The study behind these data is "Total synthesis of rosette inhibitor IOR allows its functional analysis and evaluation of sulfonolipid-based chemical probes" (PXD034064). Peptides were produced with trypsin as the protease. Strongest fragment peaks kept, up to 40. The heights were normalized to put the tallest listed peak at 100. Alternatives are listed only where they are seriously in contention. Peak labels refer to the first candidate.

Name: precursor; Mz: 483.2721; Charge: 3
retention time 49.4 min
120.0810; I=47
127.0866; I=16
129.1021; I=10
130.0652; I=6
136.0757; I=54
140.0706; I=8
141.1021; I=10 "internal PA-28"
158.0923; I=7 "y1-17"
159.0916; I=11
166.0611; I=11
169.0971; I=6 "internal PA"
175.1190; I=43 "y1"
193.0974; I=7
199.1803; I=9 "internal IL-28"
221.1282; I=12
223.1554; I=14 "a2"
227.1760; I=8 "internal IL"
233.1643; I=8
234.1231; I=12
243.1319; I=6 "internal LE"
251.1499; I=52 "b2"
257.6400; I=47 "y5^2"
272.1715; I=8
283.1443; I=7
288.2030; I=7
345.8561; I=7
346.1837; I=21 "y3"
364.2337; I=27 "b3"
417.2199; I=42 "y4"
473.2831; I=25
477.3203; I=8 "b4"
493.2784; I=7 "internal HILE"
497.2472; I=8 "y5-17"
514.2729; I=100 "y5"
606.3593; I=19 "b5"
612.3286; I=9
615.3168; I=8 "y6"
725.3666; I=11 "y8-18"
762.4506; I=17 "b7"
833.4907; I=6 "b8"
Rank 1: LHILEVGATPAGNR (firm, 99%)
Modified residues: none
Precursor error: +0.1 ppm
Backbone bonds with an ion: 10 of 13
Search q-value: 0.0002
Neutral mass: 1446.794 Da